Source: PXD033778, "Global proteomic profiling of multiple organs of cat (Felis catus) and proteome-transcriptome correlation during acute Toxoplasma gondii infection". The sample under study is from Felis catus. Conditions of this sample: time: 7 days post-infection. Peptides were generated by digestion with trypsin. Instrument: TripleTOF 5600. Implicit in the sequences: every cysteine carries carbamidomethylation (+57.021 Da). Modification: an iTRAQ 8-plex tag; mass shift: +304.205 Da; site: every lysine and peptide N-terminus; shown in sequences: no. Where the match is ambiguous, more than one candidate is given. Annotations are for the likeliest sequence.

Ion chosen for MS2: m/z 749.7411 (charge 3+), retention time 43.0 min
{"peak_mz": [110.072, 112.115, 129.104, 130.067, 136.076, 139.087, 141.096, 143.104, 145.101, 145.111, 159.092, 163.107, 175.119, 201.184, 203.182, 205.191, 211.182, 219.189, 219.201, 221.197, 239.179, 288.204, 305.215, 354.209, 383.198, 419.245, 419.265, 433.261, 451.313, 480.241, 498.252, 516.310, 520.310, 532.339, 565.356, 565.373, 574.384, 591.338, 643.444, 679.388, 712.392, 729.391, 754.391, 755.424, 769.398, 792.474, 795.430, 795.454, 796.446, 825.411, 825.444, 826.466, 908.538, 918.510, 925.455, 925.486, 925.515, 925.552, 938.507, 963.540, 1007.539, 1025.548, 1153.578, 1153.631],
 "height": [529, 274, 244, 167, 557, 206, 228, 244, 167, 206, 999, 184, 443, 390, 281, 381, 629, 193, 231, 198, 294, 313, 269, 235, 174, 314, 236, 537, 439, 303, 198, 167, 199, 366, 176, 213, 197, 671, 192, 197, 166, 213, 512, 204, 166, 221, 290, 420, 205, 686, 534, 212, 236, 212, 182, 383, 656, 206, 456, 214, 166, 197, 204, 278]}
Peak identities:
  451.313 y1 +K
  565.356 y2 +N
  795.454 y4 +TE
  908.538 y5 +I
  520.310 b2 +QS
  591.338 b3 +A
  754.391 b4 +Y
  825.444 b5 +A
  938.507 b6 +L
  1025.548 b7 +S
  1153.631 b8 +Q
  1007.539 b7-H2O
  136.076 immonium Y
  159.092 immonium W
First choice: QSAYALSQWITENK
P(correct): 0.99
Matched intensity: 30%
Bond coverage: 11 of 13
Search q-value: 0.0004
From protein: RNA helicase (IFIH1, A0ABI7Z9Z0)
Species: Felis catus
Observed mass: 2246.201 Da
Order not shown by the fragments: Q1-S2, T11-E12